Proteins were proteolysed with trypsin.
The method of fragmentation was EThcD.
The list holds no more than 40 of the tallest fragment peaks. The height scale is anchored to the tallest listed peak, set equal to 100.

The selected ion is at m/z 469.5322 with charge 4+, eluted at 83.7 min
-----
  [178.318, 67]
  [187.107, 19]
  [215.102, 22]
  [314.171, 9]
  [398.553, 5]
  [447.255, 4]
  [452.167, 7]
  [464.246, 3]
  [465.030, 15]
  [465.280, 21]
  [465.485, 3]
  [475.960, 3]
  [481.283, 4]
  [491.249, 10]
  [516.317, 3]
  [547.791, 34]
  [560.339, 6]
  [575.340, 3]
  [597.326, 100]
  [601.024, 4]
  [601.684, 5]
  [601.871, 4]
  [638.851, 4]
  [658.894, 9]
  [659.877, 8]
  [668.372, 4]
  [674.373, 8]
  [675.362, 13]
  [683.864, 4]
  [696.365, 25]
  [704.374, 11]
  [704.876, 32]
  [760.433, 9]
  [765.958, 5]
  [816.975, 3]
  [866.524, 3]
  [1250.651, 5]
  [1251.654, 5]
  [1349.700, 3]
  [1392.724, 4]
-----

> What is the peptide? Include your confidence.
QSLTLNLKHPEGLAILK (99%)

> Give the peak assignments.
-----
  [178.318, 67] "?"
  [187.107, 19] "?"
  [215.102, 22] "?"
  [314.171, 9] "?"
  [398.553, 5] "?"
  [447.255, 4] "c4"
  [452.167, 7] "?"
  [464.246, 3] "?"
  [465.030, 15] "prec-H2O 4+"
  [465.280, 21] "prec-H2O 4+ iso1"
  [465.485, 3] "?"
  [475.960, 3] "?"
  [481.283, 4] "z9 2+"
  [491.249, 10] "?"
  [516.317, 3] "y14 3+"
  [547.791, 34] "?"
  [560.339, 6] "c5"
  [575.340, 3] "c10 2+"
  [597.326, 100] "?"
  [601.024, 4] "?"
  [601.684, 5] "?"
  [601.871, 4] "z11 2+"
  [638.851, 4] "?"
  [658.894, 9] "z12 2+"
  [659.877, 8] "?"
  [668.372, 4] "c12 2+"
  [674.373, 8] "?"
  [675.362, 13] "?"
  [683.864, 4] "?"
  [696.365, 25] "?"
  [704.374, 11] "?"
  [704.876, 32] "?"
  [760.433, 9] "c14 2+"
  [765.958, 5] "z14 2+"
  [816.975, 3] "c15 2+"
  [866.524, 3] "?"
  [1250.651, 5] "?"
  [1251.654, 5] "?"
  [1349.700, 3] "?"
  [1392.724, 4] "?"
-----

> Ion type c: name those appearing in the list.
c4, c5, c10, c12, c14 and c15.